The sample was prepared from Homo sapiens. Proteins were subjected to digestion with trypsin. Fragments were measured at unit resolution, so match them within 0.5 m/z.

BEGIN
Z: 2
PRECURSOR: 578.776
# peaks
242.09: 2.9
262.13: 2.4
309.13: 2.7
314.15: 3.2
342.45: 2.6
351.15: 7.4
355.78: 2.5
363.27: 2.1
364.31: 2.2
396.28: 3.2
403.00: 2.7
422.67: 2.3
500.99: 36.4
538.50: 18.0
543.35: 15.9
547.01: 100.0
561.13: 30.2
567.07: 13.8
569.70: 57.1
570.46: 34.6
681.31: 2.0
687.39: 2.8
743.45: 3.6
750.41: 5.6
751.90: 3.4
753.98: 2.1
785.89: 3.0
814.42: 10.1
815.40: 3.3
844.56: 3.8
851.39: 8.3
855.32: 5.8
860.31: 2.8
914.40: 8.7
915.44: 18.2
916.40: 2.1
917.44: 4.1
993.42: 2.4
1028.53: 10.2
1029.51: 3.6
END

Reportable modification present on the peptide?
Yes, the following: oxidation on M5 and carbamidomethylation on C8.

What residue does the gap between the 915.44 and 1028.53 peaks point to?
The gap equals 113.09 and corresponds to leucine or isoleucine (L/I), which has a residue mass of 113.08.

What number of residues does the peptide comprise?
10 residues long.

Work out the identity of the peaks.
262.13 = y2+, 743.45 = y6+, 814.42 = y7+, 915.44 = y8+, 1028.53 = y9+, 396.28 = b4-H2O+, 543.35 = b5-H2O+, 569.70 = precursor-H2O++, 815.40 = y7+ isotope, 916.40 = y8+ isotope, 1029.51 = y9+ isotope

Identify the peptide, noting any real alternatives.
KLTAM(ox)SSC(cam)SR [99%]

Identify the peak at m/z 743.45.
m/z 743.45 corresponds to y6+, i.e. the last 6 residues (MSSCSR), charge 1+.

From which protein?
Chromobox protein homolog 2 (CBX2, Q14781), residues 82 to 91.

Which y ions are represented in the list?
y2, y6, y7, y8 and y9.